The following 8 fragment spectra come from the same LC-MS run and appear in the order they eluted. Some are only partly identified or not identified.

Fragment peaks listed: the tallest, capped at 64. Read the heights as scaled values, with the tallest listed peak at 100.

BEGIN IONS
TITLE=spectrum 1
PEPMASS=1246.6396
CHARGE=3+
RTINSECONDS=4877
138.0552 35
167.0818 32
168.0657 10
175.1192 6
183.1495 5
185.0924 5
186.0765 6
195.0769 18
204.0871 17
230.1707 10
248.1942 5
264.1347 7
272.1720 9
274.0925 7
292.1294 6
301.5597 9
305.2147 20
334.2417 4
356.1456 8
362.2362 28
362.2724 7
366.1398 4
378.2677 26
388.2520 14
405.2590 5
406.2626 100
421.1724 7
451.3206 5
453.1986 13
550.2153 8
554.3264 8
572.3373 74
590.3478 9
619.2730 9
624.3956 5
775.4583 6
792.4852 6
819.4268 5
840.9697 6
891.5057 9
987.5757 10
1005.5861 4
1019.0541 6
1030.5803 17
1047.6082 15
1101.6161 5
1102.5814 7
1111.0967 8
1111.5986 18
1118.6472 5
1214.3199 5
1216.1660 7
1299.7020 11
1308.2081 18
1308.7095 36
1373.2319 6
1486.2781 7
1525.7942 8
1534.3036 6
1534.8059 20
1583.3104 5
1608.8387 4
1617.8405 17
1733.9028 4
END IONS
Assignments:
m/z 406.26: b1
m/z 572.34: b3-H3PO4
m/z 1308.71: y26++ iso1
m/z 167.08: internal-PS-H2O
m/z 378.27: a1
m/z 1534.81: y30++ iso1
m/z 305.21: whole tag
m/z 1308.21: y26++
m/z 1111.60: y22++ iso1
m/z 1030.58: y10-NH3
m/z 1047.61: y10
m/z 453.20: internal-PPEE
m/z 1299.70: y26-NH3++
m/z 272.17: y2
m/z 1111.10: y22++
m/z 1525.79: y30-NH3++
m/z 356.15: internal-PEE
m/z 1216.17: y24++
m/z 1102.58: y22-NH3++
m/z 175.12: y1
m/z 792.49: y7
m/z 775.46: y7-NH3
m/z 1534.30: y30++
m/z 840.97: y16++
m/z 1019.05: y20++
m/z 1101.62: y11-NH3
m/z 624.40: y5
m/z 185.09: internal-PS
m/z 1118.65: y11
Best hit: [+304.2071]-TPS[+79.9663]PPEEPSPLPSPTASPNHTLAPASPAPVRPR as its M+1 isotope, 85%; or none of these, 15%
PTMs: a TMTpro tag on the N-terminus and phosphorylation on S3
Precursor neutral mass: 3736.897 Da (M+1 peak)
Residues the ladder does not order: P2-S3, P4-E7, P8-S9, P10-L11, P12-S13, P14-S17, P18-L22, P24-S26, P27-A28, P29-R31

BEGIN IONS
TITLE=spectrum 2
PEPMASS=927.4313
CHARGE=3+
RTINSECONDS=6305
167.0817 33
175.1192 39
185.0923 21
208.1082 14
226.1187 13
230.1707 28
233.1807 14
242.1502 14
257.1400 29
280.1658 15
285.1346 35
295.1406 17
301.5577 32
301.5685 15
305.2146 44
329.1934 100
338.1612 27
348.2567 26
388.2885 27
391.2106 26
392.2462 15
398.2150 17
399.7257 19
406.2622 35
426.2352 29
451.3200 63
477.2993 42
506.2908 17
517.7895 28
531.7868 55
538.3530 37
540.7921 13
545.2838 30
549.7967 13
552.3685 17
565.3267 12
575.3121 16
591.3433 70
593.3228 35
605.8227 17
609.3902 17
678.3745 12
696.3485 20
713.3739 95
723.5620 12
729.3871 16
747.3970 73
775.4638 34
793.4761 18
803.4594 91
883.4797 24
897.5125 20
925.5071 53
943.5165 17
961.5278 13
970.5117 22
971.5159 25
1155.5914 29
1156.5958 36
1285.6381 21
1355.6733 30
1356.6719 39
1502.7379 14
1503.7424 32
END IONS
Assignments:
m/z 329.19: y3
m/z 713.37: y7-H3PO4
m/z 747.40: b5-H3PO4
m/z 591.34: b3
m/z 305.21: whole tag
m/z 477.30: b2
m/z 175.12: y1
m/z 1356.67: y14-H3PO4 iso1
m/z 1156.60: y12-H3PO4 iso1
m/z 406.26: b1
m/z 1503.74: y15-H3PO4 iso1
m/z 545.28: y5-H3PO4
m/z 1355.67: y14-H3PO4
m/z 1155.59: y12-H3PO4
m/z 971.52: y10-H3PO4 iso1
m/z 883.48: y9-H3PO4
m/z 970.51: y10-H3PO4
m/z 398.22: y4-H3PO4
m/z 943.52: b7-H3PO4
m/z 1502.74: y15-H3PO4
m/z 540.79: b8-H3PO4++
m/z 678.37: b4
Best hit: [+304.2071]-TANSS[+79.9663]PVHFAEGQSGLPAFS[+79.9663]PGR as its M+2 isotope, 98%
PTMs: a TMTpro tag on the N-terminus, phosphorylation on S5 and phosphorylation on S20
Precursor neutral mass: 2779.272 Da (M+2 peak)
Residues the ladder does not order: S5-S20, P21-G22

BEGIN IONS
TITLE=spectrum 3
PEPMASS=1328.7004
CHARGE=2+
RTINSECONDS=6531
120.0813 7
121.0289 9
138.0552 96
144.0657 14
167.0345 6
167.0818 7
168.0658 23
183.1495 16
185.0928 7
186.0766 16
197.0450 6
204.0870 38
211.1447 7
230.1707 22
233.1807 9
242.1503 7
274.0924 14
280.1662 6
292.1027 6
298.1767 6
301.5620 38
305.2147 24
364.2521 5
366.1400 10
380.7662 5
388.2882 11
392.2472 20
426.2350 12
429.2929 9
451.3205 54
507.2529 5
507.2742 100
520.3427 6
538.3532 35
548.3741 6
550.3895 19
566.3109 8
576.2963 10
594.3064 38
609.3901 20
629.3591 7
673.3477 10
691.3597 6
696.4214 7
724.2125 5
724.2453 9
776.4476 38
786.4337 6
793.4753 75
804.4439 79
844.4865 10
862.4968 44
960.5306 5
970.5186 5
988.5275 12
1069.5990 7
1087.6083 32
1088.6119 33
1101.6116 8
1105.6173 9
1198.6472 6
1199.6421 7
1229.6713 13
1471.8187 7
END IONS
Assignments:
m/z 507.27: b2
m/z 793.48: y5
m/z 451.32: y1
m/z 862.50: y6-H2O
m/z 776.45: y5-NH3
m/z 538.35: y2
m/z 1088.61: y8-H2O iso1
m/z 1087.61: y8-H2O
m/z 305.21: whole tag
m/z 392.25: b1
m/z 609.39: y3
m/z 183.15: internal-PL-CO
m/z 426.24: internal-PSIQ
m/z 673.35: b4-H3PO4
m/z 576.30: b3-H3PO4
m/z 1105.62: y8
m/z 167.08: internal-PS-H2O
m/z 185.09: internal-PS
m/z 211.14: internal-PL
m/z 242.15: internal-IQ
m/z 696.42: y4
m/z 298.18: internal-LPS
m/z 520.34: y2-H2O
m/z 786.43: b5-H3PO4
m/z 280.17: internal-LPS-H2O
m/z 970.52: b7-H3PO4
m/z 364.25: a1
Best hit: [+304.2071]-SN[+0.9840]S[+79.9663]PLPSIQLQPQSPSASK[+304.2071] as its M+1 isotope, 75%; or none of these, 25%
Precursor neutral mass: 2655.386 Da (M+1 peak)

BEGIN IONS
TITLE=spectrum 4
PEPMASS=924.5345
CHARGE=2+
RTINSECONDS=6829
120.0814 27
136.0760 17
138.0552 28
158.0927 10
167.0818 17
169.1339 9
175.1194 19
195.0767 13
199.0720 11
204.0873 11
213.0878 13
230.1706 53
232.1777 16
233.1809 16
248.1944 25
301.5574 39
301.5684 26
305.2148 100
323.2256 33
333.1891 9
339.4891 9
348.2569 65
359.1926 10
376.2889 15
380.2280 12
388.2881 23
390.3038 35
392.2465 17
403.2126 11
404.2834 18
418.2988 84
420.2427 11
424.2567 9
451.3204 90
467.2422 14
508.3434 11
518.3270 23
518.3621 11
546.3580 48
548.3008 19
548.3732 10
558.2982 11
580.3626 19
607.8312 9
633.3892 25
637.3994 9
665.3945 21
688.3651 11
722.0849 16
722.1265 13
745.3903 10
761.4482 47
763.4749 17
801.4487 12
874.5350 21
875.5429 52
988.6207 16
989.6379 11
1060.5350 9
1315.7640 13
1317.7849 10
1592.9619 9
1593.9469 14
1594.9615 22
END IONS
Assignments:
m/z 305.21: whole tag
m/z 451.32: y1
m/z 418.30: b1
m/z 875.54: b5 iso1
m/z 546.36: b2
m/z 761.45: b4
m/z 390.30: a1
m/z 633.39: b3
m/z 874.54: b5
m/z 580.36: y2
m/z 518.36: a2
Best hit: [+304.2071]-LQSQLLS[+79.9663]IEK[+304.2071] as its M+1 isotope, 98%
PTMs: a TMTpro tag on the N-terminus, phosphorylation on S7 and a TMTpro tag on K10
Precursor neutral mass: 1847.054 Da (M+1 peak)
Residues the ladder does not order: L6-I8

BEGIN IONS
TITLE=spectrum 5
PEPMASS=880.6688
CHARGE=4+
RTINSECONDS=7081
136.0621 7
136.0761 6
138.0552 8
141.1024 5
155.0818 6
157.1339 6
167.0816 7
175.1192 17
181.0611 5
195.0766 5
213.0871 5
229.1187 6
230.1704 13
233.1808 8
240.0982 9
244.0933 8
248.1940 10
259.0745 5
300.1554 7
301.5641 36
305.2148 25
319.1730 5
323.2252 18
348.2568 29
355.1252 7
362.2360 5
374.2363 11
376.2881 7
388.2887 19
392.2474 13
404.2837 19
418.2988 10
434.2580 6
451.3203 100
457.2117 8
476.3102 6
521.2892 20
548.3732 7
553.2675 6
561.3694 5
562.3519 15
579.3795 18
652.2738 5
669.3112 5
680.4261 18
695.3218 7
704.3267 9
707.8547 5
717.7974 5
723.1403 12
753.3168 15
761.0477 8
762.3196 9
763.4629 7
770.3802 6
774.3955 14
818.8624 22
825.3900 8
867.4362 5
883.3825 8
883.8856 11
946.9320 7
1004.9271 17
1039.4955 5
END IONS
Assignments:
m/z 451.32: y1
m/z 305.21: whole tag
m/z 818.86: b13++
m/z 521.29: b2
m/z 680.43: y3
m/z 579.38: y2
m/z 1004.93: b16++
m/z 562.35: y2-NH3
m/z 753.32: b12-H2O++
m/z 774.40: b5-H3PO4
m/z 392.25: b1
m/z 883.89: b14++ iso1
m/z 762.32: b12++
m/z 883.38: b14++
m/z 763.46: y4-CH4SO
m/z 300.16: internal-DLA
m/z 717.80: b11-H2O++
m/z 561.37: y2-H2O
Best hit: [+304.2071]-SEPSS[+79.9663]PDHGSSAIEQDLAALDAEM[+15.9949]TQK[+304.2071] as its M+1 isotope, 60%; or [+304.2071]-SEPS[+79.9663]SPDHGSSAIEQDLAALDAEM[+15.9949]TQK[+304.2071] as its M+1 isotope, 20%; or none of these, 20%
Precursor neutral mass: 3518.646 Da (M+1 peak)

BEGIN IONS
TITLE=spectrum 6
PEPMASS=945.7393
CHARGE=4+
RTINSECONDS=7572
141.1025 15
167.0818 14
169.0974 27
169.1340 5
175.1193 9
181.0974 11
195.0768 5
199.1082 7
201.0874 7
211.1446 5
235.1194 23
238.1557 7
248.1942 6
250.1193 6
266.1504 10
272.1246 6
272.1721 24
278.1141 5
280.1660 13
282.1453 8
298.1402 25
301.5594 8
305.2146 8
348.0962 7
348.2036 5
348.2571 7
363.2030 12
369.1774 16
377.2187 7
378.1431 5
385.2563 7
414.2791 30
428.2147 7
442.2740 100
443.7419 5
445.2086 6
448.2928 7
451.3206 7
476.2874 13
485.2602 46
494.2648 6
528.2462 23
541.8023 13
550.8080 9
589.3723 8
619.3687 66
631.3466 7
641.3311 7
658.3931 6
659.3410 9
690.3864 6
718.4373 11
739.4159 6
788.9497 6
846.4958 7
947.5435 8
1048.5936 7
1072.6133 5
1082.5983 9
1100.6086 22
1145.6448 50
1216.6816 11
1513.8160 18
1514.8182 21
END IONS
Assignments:
m/z 442.27: b1
m/z 619.37: y5
m/z 1145.64: y10
m/z 485.26: b6-H2O++
m/z 414.28: a1
m/z 169.10: internal-PA
m/z 298.14: internal-PAE
m/z 272.17: y2
m/z 235.12: internal-PH
m/z 1100.61: b7
m/z 1514.82: y14 iso1
m/z 1513.82: y14
m/z 369.18: internal-PAEA
m/z 141.10: internal-PA-CO
m/z 541.80: b7-H2O++
m/z 1216.68: y11
m/z 718.44: y6
m/z 181.10: internal-PT-H2O
m/z 550.81: b7++
m/z 659.34: internal-PPSYTL
m/z 1082.60: b7-H2O
m/z 175.12: y1
m/z 282.15: internal-PPS
m/z 305.21: whole tag
m/z 947.54: y8
m/z 846.50: y7
m/z 201.09: internal-AE
m/z 1048.59: y9
m/z 428.21: internal-PTTQ
m/z 385.26: y3
m/z 199.11: internal-PT
m/z 494.26: b6++
m/z 690.39: b10-H3PO4++
m/z 445.21: internal-PPSY
m/z 272.12: internal-AEA
m/z 378.14: internal-PLS[+79.9663]
m/z 1072.61: a7
m/z 443.74: b5++
m/z 211.14: internal-LP
m/z 348.20: internal-PHL
Best hit: [+304.2071]-HPPSYTLPLS[+79.9663]PVLS[+79.9663]PTLPAEAPTTQVPHLPR as its M+2 isotope, 80%; or [+304.2071]-HPPSYTLPLS[+79.9663]PVLSPT[+79.9663]LPAEAPTTQVPHLPR as its M+2 isotope, 15%
Precursor neutral mass: 3778.928 Da (M+2 peak)

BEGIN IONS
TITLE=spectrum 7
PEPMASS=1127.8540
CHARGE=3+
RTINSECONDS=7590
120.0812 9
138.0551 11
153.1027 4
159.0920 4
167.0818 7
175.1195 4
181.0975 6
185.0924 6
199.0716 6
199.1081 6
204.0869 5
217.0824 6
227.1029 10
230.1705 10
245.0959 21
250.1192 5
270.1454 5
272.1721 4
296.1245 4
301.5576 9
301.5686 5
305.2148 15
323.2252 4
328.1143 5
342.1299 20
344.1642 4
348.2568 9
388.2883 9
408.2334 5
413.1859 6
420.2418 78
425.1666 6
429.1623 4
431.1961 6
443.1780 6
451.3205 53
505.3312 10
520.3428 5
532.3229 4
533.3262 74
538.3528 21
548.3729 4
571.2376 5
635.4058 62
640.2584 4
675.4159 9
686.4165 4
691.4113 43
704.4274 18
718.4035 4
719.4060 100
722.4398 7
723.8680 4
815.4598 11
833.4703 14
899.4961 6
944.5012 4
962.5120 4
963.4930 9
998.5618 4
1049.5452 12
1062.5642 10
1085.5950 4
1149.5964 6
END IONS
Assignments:
m/z 719.41: b3
m/z 420.24: b1
m/z 533.33: b2
m/z 635.41: y3
m/z 451.32: y1
m/z 691.41: a3
m/z 538.35: y2
m/z 245.10: internal-PM[+15.9949]
m/z 342.13: internal-PED
m/z 704.43: y4-H3PO4
m/z 305.21: whole tag
m/z 833.47: y5-H3PO4
m/z 1049.55: y7-H3PO4
m/z 227.10: internal-PE
m/z 1062.56: b6
m/z 505.33: a2
m/z 963.49: b5
m/z 120.08: imm(F)
m/z 167.08: internal-SP-H2O
m/z 1149.60: b7
m/z 199.11: internal-PE-CO
m/z 199.07: internal-DT-H2O
m/z 185.09: internal-SP
m/z 899.50: b5-CH4SO
m/z 431.20: internal-PM[+15.9949]VS
m/z 443.18: internal-PEDT
m/z 217.08: internal-DT
m/z 571.24: internal-PEDTQ
m/z 520.34: y2-H2O
m/z 429.16: internal-SPED
m/z 344.16: internal-PM[+15.9949]V
m/z 159.09: imm(W)
m/z 998.56: b6-CH4SO
m/z 962.51: y6-H3PO4
m/z 1085.60: b7-CH4SO
Best hit: [+304.2071]-DLWPM[+15.9949]VSPEDTQSLS[+79.9663]FSEES[+79.9663]PSK[+304.2071] as its M+1 isotope, 25%; or [+304.2071]-DLWPM[+15.9949]VSPEDTQS[+79.9663]LSFSEES[+79.9663]PSK[+304.2071] as its M+1 isotope, 20%; or [+304.2071]-DLWPM[+15.9949]VS[+79.9663]PEDTQSLSFSEES[+79.9663]PSK[+304.2071] as its M+1 isotope, 20%; or [+304.2071]-DLWPM[+15.9949]VSPEDT[+79.9663]QSLSFSEES[+79.9663]PSK[+304.2071] as its M+1 isotope, 20%; or none of these, 15%
Precursor neutral mass: 3380.540 Da (M+1 peak)

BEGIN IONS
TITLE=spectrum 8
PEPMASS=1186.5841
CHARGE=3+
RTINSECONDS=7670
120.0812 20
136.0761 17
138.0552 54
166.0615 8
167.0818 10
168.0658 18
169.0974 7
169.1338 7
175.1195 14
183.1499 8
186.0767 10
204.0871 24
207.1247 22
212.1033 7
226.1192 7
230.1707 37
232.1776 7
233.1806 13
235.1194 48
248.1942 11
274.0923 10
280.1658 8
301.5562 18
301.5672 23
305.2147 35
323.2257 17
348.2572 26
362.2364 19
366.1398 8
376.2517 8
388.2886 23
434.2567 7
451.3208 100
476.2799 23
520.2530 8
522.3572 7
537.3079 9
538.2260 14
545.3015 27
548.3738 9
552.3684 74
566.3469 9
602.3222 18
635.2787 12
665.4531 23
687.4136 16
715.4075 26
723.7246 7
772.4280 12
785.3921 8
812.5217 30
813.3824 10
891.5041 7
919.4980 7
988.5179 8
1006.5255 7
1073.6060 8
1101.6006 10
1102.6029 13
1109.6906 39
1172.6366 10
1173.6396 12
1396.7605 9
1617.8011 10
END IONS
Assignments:
m/z 451.32: y1
m/z 552.37: y2
m/z 1109.69: y7
m/z 305.21: whole tag
m/z 812.52: y4
m/z 545.30: b3-H3PO4
m/z 715.41: b5-H3PO4
m/z 476.28: b2
m/z 665.45: y3
m/z 120.08: imm(F)
m/z 362.24: b1
m/z 602.32: b4-H3PO4
m/z 772.43: b6-H3PO4
m/z 635.28: internal-PHIGDD
m/z 813.38: b5
m/z 1396.76: y10
m/z 785.39: a5
m/z 520.25: internal-PHIGD
m/z 1006.53: b8-H3PO4
m/z 919.50: b7-H3PO4
Best hit: [+304.2071]-GNS[+79.9663]GLGFSIAGGT[+79.9663]DNPHIGDDPSIFITK[+304.2071] as its M+2 isotope, 80%; or [+304.2071]-GNS[+79.9663]GLGFS[+79.9663]IAGGTDNPHIGDDPSIFITK[+304.2071] as its M+2 isotope, 20%
Precursor neutral mass: 3556.730 Da (M+2 peak)

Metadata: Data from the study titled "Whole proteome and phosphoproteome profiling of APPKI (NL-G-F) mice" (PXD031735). The sample was sourced from Mus musculus. Brain proteome and phosphoproteome of APP knock-in (NL-G-F) mice were profiled with TMT labelling and compared with wild type controls to understand molecular changes in amyloid pathology. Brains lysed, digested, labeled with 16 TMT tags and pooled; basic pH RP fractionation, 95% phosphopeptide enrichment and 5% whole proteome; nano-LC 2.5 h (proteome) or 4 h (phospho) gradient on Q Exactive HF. Recorded for this sample: material: brain. The proteins had been digested by trypsin. Note that the data were acquired on Q Exactive HF with HCD fragmentation.